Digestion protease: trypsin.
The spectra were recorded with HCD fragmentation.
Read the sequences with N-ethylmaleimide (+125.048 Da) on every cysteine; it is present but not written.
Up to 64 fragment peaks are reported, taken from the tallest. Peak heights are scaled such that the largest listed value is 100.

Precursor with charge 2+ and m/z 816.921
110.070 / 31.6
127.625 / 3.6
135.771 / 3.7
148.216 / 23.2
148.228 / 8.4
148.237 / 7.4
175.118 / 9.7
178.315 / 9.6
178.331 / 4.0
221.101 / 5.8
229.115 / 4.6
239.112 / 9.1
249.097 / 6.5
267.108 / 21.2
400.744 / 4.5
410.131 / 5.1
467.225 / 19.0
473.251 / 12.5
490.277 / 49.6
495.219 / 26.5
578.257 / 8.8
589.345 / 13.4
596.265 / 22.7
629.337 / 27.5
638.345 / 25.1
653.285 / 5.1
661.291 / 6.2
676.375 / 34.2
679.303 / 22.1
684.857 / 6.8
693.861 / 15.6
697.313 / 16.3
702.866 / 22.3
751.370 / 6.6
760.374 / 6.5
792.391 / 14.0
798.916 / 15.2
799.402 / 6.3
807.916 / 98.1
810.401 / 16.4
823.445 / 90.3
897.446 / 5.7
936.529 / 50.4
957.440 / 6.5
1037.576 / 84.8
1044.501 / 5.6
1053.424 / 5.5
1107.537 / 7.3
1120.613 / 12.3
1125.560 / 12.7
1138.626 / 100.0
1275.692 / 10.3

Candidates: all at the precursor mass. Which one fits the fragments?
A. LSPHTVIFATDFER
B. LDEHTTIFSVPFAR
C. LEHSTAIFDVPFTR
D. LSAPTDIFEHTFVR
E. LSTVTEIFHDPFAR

Answer B: LDEHTTIFSVPFAR. How many b and y ions does each candidate match? 2 for A, 18 for B, 3 for C, 2 for D and 3 for E.

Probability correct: 0.99
Marked peaks: {"110.070": "immonium H", "175.118": "y1", "221.101": "HT-H2O internal", "229.115": "b2", "239.112": "HT internal", "249.097": "EH-H2O internal", "267.108": "EH internal", "467.225": "a4", "473.251": "y4-NH3", "490.277": "y4", "495.219": "b4", "578.257": "b5-H2O", "589.345": "y5", "596.265": "b5", "629.337": "y11-H2O²⁺", "638.345": "y11²⁺", "676.375": "y6", "679.303": "b6-H2O", "693.861": "y12-H2O²⁺", "697.313": "b6", "702.866": "y12²⁺", "751.370": "y13-H2O²⁺", "760.374": "y13²⁺", "792.391": "b7-H2O", "807.916": "p-H2O²⁺", "810.401": "b7", "823.445": "y7", "936.529": "y8", "1037.576": "y9", "1044.501": "b9", "1120.613": "y10-H2O", "1125.560": "b10-H2O", "1138.626": "y10", "1275.692": "y11"}